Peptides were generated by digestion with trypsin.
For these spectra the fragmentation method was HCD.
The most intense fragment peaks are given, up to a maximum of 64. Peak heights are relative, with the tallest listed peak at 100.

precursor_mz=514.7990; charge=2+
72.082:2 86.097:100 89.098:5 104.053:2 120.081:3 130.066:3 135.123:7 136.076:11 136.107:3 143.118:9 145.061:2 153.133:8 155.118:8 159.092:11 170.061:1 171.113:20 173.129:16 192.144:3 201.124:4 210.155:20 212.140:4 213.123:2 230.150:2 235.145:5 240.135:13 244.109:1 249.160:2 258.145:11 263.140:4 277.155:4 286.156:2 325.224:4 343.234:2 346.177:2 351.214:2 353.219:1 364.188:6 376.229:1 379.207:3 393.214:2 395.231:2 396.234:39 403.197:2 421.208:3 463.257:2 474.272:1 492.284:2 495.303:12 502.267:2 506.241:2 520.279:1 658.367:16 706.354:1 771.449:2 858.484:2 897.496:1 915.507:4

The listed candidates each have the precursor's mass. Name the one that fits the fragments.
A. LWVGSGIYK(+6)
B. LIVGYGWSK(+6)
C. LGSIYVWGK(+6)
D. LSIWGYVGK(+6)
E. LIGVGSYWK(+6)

Answer C: LGSIYVWGK(+6). Matched fragment ions of the b and y series: 2 for A, 2 for B, 10 for C, 4 for D and 3 for E.

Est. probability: 0.99
Peaks accounted for: 153.133 [y1 +K(+6)] | 210.155 [y2 +G] | 396.234 [y3 +W] | 495.303 [y4 +V] | 658.367 [y5 +Y] | 771.449 [y6 +I] | 858.484 [y7 +S] | 915.507 [y8 +G] | 171.113 [b2 +LG] | 258.145 [b3 +S] | 135.123 [y1-18] | 136.107 [y1-17] | 192.144 [y2-18] | 379.207 [y3-17] | 897.496 [y8-18] | 240.135 [b3-18] | 353.219 [b4-18] | 143.118 [a2] | 230.150 [a3] | 145.061 [int. GS] | 173.129 [int. SI-28] | 201.124 [int. SI] | 235.145 [int. YV-28] | 244.109 [int. WG] | 249.160 [int. IY-28] | 263.140 [int. YV] | 277.155 [int. IY] | 286.156 [int. VW] | 346.177 [int. SIY-18] | 364.188 [int. SIY] | 421.208 [int. GSIY] | 463.257 [int. SIYV] | 506.241 [int. YVWG] | 72.082 [V immonium] | 86.097 [L/I immonium] | 136.076 [Y immonium] | 159.092 [W immonium]